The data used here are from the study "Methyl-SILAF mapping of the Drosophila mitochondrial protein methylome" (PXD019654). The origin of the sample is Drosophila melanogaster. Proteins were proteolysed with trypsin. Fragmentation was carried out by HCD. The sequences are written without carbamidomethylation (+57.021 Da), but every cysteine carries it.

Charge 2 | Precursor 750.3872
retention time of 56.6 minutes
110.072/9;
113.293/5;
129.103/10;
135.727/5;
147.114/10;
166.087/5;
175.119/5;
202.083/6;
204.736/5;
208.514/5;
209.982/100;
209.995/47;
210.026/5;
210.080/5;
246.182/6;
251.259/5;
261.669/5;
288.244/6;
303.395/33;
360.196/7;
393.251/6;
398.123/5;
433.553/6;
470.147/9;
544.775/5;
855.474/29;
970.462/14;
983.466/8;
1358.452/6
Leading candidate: SNSNNKPEVHFVK
Estimated confidence: firm
Molecular formula: C65H102N20O21 | Cleavages seen: 6 of 12 | From protein: RE59605p (TwdlN, Q8IGM9) | Location: 228-240 | Protein's organism: Drosophila melanogaster | Order taken from the database: S1-N2, S3-K6, P7-V9
Identified fragments: 147.114 = y1 | 246.182 = y2 | 393.251 = y3 | 855.474 = y7 | 202.083 = b2 | 970.462 = b9 | 129.103 = y1-18 | 110.072 = imm H